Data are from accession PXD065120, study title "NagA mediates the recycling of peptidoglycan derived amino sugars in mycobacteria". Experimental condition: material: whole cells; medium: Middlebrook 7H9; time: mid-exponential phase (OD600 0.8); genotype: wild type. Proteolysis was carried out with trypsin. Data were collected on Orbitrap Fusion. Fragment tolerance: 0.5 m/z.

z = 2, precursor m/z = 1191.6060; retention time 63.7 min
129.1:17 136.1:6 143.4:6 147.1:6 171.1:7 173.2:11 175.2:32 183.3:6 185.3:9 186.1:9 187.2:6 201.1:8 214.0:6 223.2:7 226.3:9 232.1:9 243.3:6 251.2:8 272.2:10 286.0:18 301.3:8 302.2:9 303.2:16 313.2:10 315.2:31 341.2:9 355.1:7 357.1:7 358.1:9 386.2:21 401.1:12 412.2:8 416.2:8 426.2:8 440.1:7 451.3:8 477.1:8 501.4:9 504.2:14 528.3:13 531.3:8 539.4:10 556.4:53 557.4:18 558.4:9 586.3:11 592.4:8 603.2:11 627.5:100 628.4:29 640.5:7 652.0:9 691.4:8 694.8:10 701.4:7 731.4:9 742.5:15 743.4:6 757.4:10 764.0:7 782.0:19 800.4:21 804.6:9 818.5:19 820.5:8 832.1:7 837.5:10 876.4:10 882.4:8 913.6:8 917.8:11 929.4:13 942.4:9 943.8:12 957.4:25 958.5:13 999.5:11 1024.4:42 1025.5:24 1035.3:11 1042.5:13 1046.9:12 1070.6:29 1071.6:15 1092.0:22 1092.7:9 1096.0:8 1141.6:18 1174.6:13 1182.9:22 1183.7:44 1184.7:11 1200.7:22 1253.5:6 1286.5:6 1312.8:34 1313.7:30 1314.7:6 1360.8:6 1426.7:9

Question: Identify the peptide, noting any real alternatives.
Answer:
* TVNAYAAEHLEIQTVDAPGVAGR [99%]

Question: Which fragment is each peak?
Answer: 136.1 (immonium Y) | 173.2 (a2) | 175.2 (y1) | 183.3 (b2-H2O) | 201.1 (b2) | 232.1 (y2) | 303.2 (y3) | 315.2 (b3) | 386.2 (b4) | 531.3 (b5-H2O) | 539.4 (y6-NH3) | 556.4 (y6) | 557.4 (y6 iso1) | 592.4 (a6 or y12 2+) | 627.5 (y7) | 628.4 (y7 iso1) | 691.4 (b7) | 742.5 (y8) | 743.4 (y8 iso1) | 782.0 (y15 2+) | 820.5 (b8) | 917.8 (y18 2+) | 929.4 (a9) | 957.4 (b9) | 958.5 (b9 iso1) | 1070.6 (b10 or y11) | 1182.9 (prec-H2O 2+) | 1183.7 (y12) | 1184.7 (y12 iso1) | 1312.8 (y13) | 1313.7 (y13 iso1)